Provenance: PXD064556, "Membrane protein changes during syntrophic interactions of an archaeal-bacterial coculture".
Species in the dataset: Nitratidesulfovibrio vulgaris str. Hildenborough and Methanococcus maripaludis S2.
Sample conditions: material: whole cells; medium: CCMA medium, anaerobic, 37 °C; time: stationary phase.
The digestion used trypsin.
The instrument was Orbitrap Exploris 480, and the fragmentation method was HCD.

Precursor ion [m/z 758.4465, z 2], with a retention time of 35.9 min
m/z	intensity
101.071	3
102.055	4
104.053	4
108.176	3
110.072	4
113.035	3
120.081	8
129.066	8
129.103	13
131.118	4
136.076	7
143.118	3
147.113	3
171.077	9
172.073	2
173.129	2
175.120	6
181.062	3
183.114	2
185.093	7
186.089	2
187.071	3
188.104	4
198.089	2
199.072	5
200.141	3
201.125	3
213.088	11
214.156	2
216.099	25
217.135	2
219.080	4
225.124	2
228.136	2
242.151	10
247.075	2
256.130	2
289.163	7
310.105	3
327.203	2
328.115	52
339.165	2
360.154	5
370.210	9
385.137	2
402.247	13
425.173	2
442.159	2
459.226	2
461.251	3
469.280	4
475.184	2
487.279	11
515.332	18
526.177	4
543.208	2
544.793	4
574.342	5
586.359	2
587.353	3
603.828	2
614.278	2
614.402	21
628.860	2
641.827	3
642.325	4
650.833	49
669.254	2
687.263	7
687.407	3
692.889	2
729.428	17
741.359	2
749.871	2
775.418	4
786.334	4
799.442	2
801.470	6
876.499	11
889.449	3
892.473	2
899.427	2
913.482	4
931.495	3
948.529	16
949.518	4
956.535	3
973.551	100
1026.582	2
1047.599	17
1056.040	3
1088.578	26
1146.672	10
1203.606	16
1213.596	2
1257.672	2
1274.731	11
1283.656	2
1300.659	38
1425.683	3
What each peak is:
y1 +R 175.120
y4 +TNA 461.251
y5 +I 574.342
y7 +NI 801.470
y8 +F 948.529
y9 +V 1047.599
y10 +V 1146.672
y11 +Q 1274.731
b2 +LQ 242.151
b3 +Q 370.210
b4 +V 469.280
y8-17 931.495
y11-18(2+) 628.860
y12-18(2+) 692.889
b2-17 225.124
a2 214.156
imm Q 101.071
imm F 120.081
Peptide: LQQVVFNIITNAR 90%
Mods: none
Intensity explained: 16%
Bonds covered: 8 of 12
Protein's organism: Nitratidesulfovibrio vulgaris
Neutral mass: 1514.878 Da
Order taken from the database: L1-Q2, N7-I8, T10-A12